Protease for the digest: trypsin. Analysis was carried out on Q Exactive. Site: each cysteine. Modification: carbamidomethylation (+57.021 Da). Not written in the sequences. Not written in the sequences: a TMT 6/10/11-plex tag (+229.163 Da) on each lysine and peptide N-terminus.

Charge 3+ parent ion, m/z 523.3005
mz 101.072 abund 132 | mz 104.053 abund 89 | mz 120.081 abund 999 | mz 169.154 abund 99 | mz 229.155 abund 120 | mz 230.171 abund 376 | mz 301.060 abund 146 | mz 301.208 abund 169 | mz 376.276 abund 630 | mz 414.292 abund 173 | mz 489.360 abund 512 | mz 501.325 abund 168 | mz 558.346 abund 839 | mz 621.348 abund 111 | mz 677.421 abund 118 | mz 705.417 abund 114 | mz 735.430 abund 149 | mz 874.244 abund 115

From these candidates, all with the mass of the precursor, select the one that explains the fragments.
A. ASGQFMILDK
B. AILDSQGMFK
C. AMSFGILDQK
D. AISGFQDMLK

Choice D (AISGFQDMLK). How many b and y ions match? 2 for A, 3 for B, 2 for C and 8 for D.

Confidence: 0.99
Matched peaks:
imm(Q): 101.072
imm(M): 104.053
imm(F): 120.081
whole tag: 230.171
b1: 301.208
y1: 376.276
b2: 414.292
y2: 489.360
b3: 501.325
b4: 558.346
a5: 677.421
b5: 705.417
y4: 735.430